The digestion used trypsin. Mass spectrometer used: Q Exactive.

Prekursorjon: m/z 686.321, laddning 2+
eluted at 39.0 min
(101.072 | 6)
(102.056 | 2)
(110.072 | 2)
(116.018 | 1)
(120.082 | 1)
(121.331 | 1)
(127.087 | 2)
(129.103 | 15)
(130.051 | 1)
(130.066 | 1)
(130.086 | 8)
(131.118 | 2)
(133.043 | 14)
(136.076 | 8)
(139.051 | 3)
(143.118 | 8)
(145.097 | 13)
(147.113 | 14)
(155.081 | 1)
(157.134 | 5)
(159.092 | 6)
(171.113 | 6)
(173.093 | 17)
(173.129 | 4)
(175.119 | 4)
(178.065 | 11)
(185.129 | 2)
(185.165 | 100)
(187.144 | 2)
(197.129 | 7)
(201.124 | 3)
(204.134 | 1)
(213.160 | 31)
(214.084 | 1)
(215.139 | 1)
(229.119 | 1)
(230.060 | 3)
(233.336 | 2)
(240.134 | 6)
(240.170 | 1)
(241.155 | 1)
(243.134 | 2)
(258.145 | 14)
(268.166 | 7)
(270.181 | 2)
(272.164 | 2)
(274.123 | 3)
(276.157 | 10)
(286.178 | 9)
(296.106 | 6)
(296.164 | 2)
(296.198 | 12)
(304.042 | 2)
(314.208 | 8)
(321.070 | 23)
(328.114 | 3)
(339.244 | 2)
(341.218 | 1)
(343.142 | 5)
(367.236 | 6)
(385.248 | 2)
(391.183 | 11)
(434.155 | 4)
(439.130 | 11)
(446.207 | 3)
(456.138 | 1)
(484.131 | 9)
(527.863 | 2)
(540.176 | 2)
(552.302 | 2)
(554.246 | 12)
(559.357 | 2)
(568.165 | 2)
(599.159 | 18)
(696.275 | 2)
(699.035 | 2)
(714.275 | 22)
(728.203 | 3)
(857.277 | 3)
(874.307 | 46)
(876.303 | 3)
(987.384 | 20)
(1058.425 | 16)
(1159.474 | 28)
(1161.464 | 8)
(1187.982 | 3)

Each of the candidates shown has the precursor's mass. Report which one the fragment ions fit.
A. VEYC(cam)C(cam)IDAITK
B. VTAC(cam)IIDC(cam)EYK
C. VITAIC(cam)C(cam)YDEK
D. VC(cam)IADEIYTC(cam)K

Answer C: VITAIC(cam)C(cam)YDEK. Series b and y, matched ions: 2 for A, 4 for B, 12 for C and 1 for D.

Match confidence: 99%
Fragment annotation:
- 147.113: y1
- 276.157: y2
- 391.183: y3
- 554.246: y4
- 714.275: y5
- 874.307: y6
- 987.384: y7
- 1058.425: y8
- 1159.474: y9
- 213.160: b2
- 314.208: b3
- 385.248: b4
- 129.103: y1-H2O
- 130.086: y1-NH3
- 258.145: y2-H2O
- 696.275: y5-H2O
- 857.277: y6-NH3
- 296.198: b3-H2O
- 367.236: b4-H2O
- 185.165: a2
- 145.097: int(TA-CO)
- 155.081: int(TA-H2O)
- 157.134: int(AI-CO)
- 173.093: int(TA)
- 185.129: int(AI)
- 187.144: int(IT-CO)
- 197.129: int(IT-H2O)
- 215.139: int(IT)
- 268.166: int(ITA-H2O)
- 274.123: int(IC(cam))
- 286.178: int(ITA)
- 321.070: int(C(cam)C(cam))
- 434.155: int(IC(cam)C(cam))
- 439.130: int(C(cam)YD)
- 446.207: int(TAIC(cam))
- 484.131: int(C(cam)C(cam)Y)
- 599.159: int(C(cam)C(cam)YD)
- 102.056: immonium E
- 133.043: immonium C(cam)
- 136.076: immonium Y